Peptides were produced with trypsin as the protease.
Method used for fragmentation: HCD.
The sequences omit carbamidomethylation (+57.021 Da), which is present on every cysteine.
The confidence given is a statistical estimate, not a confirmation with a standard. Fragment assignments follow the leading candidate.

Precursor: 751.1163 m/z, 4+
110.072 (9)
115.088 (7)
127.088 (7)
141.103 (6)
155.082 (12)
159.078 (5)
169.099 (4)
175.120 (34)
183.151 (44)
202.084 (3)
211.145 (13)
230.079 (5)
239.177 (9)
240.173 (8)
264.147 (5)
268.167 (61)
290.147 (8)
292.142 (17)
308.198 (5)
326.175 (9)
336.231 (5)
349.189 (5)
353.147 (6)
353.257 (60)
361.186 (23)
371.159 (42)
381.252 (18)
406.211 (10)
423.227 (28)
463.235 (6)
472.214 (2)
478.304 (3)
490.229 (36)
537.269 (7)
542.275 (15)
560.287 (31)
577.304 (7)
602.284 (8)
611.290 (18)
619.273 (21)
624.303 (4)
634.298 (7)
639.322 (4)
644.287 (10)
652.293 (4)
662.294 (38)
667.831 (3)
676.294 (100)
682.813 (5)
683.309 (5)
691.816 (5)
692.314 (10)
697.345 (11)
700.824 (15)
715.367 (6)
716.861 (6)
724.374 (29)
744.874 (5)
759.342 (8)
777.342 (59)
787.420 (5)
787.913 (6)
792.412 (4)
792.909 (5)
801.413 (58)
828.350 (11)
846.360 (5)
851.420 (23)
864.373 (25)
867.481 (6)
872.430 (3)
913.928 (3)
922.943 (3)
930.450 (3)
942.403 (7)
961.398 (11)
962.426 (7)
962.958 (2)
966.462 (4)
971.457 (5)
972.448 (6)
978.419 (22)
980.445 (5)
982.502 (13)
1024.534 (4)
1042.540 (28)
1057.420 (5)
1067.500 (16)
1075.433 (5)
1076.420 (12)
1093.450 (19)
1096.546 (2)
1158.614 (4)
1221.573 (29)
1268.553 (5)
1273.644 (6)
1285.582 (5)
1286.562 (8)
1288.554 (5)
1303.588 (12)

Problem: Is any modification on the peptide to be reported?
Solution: No modification to report.

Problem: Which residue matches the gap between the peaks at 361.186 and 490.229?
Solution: With a residue mass of 129.043, glutamate (E) matches the gap of 129.043.

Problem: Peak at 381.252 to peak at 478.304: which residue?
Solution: Observed difference: 97.052. Matching residue: proline (P). Residue mass: 97.053.

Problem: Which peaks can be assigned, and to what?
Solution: y1 at 175.120 | y2 at 290.147 | y3 at 361.186 | y4 at 490.229 | y5 at 619.273 | y6 at 676.294 | y7 at 777.342 | y8 at 864.373 | y9 at 978.419 | y10 at 1093.450 | y12 at 1303.588 | y12^2+ at 652.293 | y13^2+ at 700.824 | b3 at 268.167 | b4 at 381.252 | b5 at 478.304 | b11 at 1042.540 | b16^2+ at 724.374 | b18^2+ at 801.413 | y4-H2O at 472.214 | y8-H2O at 846.360 | y9-NH3 at 961.398 | y10-H2O at 1075.433 | y10-NH3 at 1076.420 | y12-H2O at 1285.582 | y12-NH3 at 1286.562 | y13-H2O^2+ at 691.816 | y13-NH3^2+ at 692.314 | y20-H2O^2+ at 971.457 | b11-H2O at 1024.534 | b16-H2O^2+ at 715.367 | b18-H2O^2+ at 792.412 | a3 at 240.173 | a4 at 353.257 | int. GP-CO at 127.088 | int. PA-CO at 141.103 | int. GP at 155.082 | int. AS at 159.078 | int. PA at 169.099 | int. PL-CO at 183.151 | int. NS at 202.084 | int. PL at 211.145 | int. DN at 230.079 | int. PGH at 292.142 | int. PLP at 308.198 | int. PLD at 326.175 | int. PPPG at 349.189 | int. PASD at 371.159 | int. PPPGG at 406.211 | int. PPLD at 423.227 | int. PPGGPG at 463.235 | int. PPLDN at 537.269 | int. PGPPLD at 577.304 | int. PPLDNS at 624.303 | imm. H at 110.072 | b18-H2O^2+ isotope at 792.909

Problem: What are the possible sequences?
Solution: LGPLPASDPGHPPPGGPGPPLDNSTGEEADR
Conf.: very strong

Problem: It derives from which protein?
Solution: Vimentin-type intermediate filament-associated coiled-coil protein (VMAC, Q2NL98), residues 127 to 157.

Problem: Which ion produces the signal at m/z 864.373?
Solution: The signal at m/z 864.373 is annotated y8: the last 8 residues (STGEEADR), charge 1+.

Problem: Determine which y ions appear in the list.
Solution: y1, y2, y3, y4, y5, y6, y7, y8, y9, y10, y12 and y13.